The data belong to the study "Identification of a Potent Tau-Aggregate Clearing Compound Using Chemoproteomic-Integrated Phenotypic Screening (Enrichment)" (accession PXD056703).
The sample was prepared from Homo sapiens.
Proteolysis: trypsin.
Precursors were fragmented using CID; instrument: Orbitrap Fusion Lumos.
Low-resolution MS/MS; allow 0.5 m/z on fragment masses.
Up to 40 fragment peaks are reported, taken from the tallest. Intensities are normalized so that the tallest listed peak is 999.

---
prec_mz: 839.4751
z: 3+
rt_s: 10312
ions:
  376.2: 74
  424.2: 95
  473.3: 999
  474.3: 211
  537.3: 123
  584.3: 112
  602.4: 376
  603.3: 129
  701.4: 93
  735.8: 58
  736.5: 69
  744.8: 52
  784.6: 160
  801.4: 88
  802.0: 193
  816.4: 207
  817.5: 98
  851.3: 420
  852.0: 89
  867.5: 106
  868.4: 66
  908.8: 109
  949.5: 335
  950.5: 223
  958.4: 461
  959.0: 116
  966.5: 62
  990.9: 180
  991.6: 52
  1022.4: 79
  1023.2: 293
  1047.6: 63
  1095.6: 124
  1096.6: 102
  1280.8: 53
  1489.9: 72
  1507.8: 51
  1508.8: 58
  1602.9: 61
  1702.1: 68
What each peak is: [(376.2, "y1"), (473.3, "y2"), (602.4, "y3"), (701.4, "y4"), (816.4, "y5"), (784.6, "y12 2+"), (990.9, "y16 2+"), (424.2, "b3"), (537.3, "b4"), (949.5, "b8"), (744.8, "b13 2+"), (801.4, "b14 2+"), (851.3, "b15 2+"), (908.8, "b16 2+"), (958.4, "b17 2+"), (1022.4, "b18 2+"), (584.3, "y3-H2O"), (474.3, "y2 M+1"), (603.3, "y3 M+1"), (817.5, "y5 M+1"), (950.5, "b8 M+1")]
Leading candidate: YFILPDSLPLDTLLVDVEPK(+229.16) (prob. 90%)
PTMs: a TMT 6/10/11-plex tag on K20 | Molecular formula: C117[13C]4H191N22[15N]O34 | Monoisotopic mass: 2515.4028 Da | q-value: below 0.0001 | Protein: Small nuclear ribonucleoprotein Sm D1 (SNRPD1, P62314) | Measured neutral mass: 2515.403 Da | Order not fixed by the main ion series: Y1-I3, P5-L8, P9-L13